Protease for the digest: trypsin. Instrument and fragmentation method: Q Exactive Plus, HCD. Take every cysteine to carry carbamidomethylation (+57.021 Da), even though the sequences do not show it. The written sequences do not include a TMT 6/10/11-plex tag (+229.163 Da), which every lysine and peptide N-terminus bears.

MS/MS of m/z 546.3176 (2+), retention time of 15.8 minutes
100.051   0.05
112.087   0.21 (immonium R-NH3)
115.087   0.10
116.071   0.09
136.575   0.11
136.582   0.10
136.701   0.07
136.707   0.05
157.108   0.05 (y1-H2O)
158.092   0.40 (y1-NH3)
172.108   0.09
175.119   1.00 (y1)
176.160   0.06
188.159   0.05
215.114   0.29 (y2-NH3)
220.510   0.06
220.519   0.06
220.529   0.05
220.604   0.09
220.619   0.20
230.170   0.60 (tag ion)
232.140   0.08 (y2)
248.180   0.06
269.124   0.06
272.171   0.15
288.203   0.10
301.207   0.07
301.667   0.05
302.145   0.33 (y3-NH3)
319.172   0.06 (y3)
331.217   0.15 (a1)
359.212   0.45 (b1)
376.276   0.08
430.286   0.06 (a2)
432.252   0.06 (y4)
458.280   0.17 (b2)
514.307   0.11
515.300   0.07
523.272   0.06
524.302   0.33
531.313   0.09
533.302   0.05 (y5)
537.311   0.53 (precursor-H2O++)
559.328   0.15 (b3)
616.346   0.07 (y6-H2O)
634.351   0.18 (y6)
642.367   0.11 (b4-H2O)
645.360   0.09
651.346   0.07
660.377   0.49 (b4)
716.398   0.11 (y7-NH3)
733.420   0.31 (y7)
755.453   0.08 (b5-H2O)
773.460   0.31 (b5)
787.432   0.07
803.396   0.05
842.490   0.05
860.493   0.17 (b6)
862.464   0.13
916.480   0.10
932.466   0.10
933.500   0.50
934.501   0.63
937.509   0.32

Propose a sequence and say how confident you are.
EVTTISGR
P(correct): 99%

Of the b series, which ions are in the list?
b1, b2, b3, b4, b5 and b6.

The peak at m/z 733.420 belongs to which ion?
m/z 733.420, ion y7, the last 7 residues (VTTISGR), charge 1+.

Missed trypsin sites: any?
None.

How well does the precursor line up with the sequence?
Calculated m/z: 546.3165; error: +1.9 ppm.